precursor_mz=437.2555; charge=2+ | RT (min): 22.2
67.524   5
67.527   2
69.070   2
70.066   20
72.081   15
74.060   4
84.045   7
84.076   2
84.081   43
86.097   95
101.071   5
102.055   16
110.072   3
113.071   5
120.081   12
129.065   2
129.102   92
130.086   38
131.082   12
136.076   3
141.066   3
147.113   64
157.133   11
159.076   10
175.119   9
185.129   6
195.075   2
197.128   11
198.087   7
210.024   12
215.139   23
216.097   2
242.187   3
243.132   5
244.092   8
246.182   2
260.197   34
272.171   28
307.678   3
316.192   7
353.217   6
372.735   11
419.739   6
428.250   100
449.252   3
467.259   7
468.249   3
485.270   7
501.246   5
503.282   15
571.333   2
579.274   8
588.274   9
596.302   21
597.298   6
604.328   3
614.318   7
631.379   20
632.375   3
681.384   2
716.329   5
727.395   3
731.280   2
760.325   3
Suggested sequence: ELKNEIK
Probability correct: 99%
Molecular formula: C38H68N10O13
Calculated mass: 872.4967 Da
Backbone bonds with an ion: 6 of 6
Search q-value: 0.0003
From protein: General vesicular transport factor p115 (USO1, O60763)
Protein positions: 859-865
Taxon: Homo sapiens
Residues the ladder does not order: none
Fragment matches:
| m/z | ion |
|---|---|
| 147.11 | y1 |
| 260.20 | y2 |
| 503.28 | y4 |
| 631.38 | y5 |
| 316.19 | y5 2+ |
| 372.74 | y6 2+ |
| 243.13 | b2 |
| 485.27 | b4 |
| 614.32 | b5 |
| 727.40 | b6 |
| 129.10 | y1-H2O |
| 130.09 | y1-NH3 |
| 242.19 | y2-H2O |
| 307.68 | y5-NH3 2+ |
| 353.22 | b3-H2O |
| 467.26 | b4-H2O |
| 468.25 | b4-NH3 |
| 596.30 | b5-H2O |
| 102.06 | a1 |
| 215.14 | a2 |
| 428.25 | prec-H2O 2+ |
| 216.10 | int(NE-CO) |
| 244.09 | int(NE) |
| 84.05 | E-H2O immonium |
| 84.08 | K-NH3 immonium |
| 86.10 | L/I immonium |

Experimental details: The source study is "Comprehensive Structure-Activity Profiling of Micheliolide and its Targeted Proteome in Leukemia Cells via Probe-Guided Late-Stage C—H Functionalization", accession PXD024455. In terms of species, the sample is from Homo sapiens. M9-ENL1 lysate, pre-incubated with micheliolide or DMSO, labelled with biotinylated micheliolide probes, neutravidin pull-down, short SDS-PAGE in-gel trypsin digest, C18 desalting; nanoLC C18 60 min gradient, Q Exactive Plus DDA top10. Sample details: strain: M9-ENL1; material: cell lysate; extract: neutravidin pull-down with biotinylated micheliolide probe. Proteins were digested with trypsin. Spectra from Q Exactive Plus, fragmentation method HCD.